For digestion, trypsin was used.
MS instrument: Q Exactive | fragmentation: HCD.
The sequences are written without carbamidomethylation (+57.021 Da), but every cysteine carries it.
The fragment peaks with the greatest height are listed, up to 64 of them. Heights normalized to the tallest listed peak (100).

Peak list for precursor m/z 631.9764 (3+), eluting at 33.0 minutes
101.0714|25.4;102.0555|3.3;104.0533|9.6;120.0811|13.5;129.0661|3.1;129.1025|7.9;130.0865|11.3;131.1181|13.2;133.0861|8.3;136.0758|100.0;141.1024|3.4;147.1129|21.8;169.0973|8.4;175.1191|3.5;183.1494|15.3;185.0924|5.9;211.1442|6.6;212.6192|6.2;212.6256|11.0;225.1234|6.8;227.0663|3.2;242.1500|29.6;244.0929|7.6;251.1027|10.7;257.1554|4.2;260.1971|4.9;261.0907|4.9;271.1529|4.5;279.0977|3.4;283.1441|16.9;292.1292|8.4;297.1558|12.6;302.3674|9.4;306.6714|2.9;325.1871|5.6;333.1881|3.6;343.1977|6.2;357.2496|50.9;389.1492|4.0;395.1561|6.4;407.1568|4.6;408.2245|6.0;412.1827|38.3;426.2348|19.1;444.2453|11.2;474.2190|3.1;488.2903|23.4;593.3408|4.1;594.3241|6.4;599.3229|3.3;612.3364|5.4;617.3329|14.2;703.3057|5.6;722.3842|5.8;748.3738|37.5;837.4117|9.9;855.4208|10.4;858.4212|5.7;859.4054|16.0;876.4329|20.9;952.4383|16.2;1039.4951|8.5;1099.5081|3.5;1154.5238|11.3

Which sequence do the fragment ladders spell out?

The neutral mass of the precursor (m/z 631.9764, 3+) is 1892.907 Da.

We read the y series from the C-terminus, starting from water plus a proton (19.018):
y1 147.1129: +128.0951 = K
y2 260.1971: +113.0842 = L/I
y3 357.2496: +97.0525 = P
y4 488.2903: +131.0407 = M
y5 617.3329: +129.0426 = E
y6 748.3738: +131.0409 = M
y7 876.4329: +128.0591 = Q
y8 1039.4951: +163.0622 = Y
y9 1154.5238: +115.0287 = D
Delta mass, final y ion to intact peptide (MH+): 739.39 = an unassigned stretch

b series, reading in from the N-terminus, initial value a proton (1.007):
b2 242.1500: +241.1427 = a gap consistent with L/I + Q
b3 343.1977: +101.0477 = T
b4 444.2453: +101.0476 = T
b6 612.3364: +168.0911 = a gap consistent with A + P
b8 855.4208: +243.0844 = a gap consistent with D + Q, or E + N, or G + W

Between the cleavages of b 612.3364 and y 1154.5238, by the precursor mass: 128.06 = Q

Putting the steps together: <gap 241.1427>TT<gap 168.0911>QDYQMEMPLK. This is not a full sequence. Mass does not tell L from I, so L stands for either.

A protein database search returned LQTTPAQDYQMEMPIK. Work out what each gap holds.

241.1427 = LQ (calculated 241.143)
168.0911 = PA (calculated 168.090)
Total: 1892.901 Da calculated, 1892.907 Da from the precursor.

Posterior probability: 0.99
Peaks accounted for:
- imm Y, 136.0758
- y3, 357.2496
- PAQD internal, 412.1827
- y6, 748.3738
- b2, 242.1500
- imm Q, 101.0714
- y4, 488.2903
- y1, 147.1129
- y7, 876.4329
- b4-H2O, 426.2348
- y7-NH3, 859.4054
- PI-CO internal, 183.1494
- y5, 617.3329
- PAQ internal, 297.1558
- y1-NH3, 130.0865
- y9, 1154.5238
- b4, 444.2453
- DY-CO internal, 251.1027
- b8, 855.4208
- b8-H2O, 837.4117
- imm M, 104.0533
- y8, 1039.4951
- YQ internal, 292.1292
- PA internal, 169.0973
- y1-H2O, 129.1025
- QD internal, 244.0929
- b2-NH3, 225.1234
- PI internal, 211.1442
- b6-H2O, 594.3241
- b3, 343.1977
- b7-H2O, 722.3842
- y7-H2O, 858.4212
- PAQDYQ internal, 703.3057
- b3-H2O, 325.1871
- b6, 612.3364
- y2, 260.1971
- ME internal, 261.0907
- QDY internal, 407.1568
- QME internal, 389.1492
- DY internal, 279.0977
- PA-CO internal, 141.1024
- y5-H2O, 599.3229
- imm E, 102.0555
Likely co-fragmented peptide: YFDDEFIGTR (2+, m/z 631.79): y1 175.1191, y3 333.1881, y5 593.3408, y8 952.4383, y9 1099.5081